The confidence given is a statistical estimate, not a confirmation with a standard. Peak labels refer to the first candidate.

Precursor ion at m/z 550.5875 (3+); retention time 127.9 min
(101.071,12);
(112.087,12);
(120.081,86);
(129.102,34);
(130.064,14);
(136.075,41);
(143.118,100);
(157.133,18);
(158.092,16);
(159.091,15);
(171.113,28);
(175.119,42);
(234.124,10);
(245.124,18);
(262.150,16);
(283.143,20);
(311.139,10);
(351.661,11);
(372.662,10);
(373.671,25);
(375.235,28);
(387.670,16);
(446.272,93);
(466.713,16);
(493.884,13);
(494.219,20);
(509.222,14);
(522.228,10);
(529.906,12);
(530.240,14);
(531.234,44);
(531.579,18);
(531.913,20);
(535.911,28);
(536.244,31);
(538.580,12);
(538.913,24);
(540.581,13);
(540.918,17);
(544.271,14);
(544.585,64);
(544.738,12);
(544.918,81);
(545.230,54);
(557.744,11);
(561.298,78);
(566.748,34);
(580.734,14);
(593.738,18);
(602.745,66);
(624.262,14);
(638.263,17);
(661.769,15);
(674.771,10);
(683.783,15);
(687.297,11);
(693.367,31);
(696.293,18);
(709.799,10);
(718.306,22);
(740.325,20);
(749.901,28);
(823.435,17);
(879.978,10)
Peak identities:
- 112.09: imm(R-NH3)
- 136.08: imm(Y)
- 143.12: a2
- 158.09: y1-NH3
- 159.09: imm(W)
- 171.11: b2
- 175.12: y1
- 245.12: y2-NH3
- 262.15: y2
- 375.24: y3
- 446.27: y4
- 493.88: y12+++
- 494.22: y12+++ 13C
- 531.58: y13+++
- 531.91: y13+++ 13C
- 544.27: y5-NH3
- 544.59: prec-H2O+++
- 544.92: prec-H2O+++ 13C
- 561.30: y5
- 674.77: y11-H2O++
- 683.78: y11++
- 740.33: y12++
Sequence: GLLTYTSWEDALSR with a calcium ion in place of two protons (+37.947 Da) (unlocalised)
Confidence: 90%
Competing matches: none close
From protein: NADH-ubiquinone oxidoreductase 75 kDa subunit, mitochondrial (Ndufs1, Q91VD9)
Location: 312-325
Species: Mus musculus

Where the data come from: Species: Mus musculus. Sample conditions: genotype: wild type; material: heart; extract: integral membrane fraction (carbonate-extracted); time: adult. Peptides were produced with trypsin as the protease.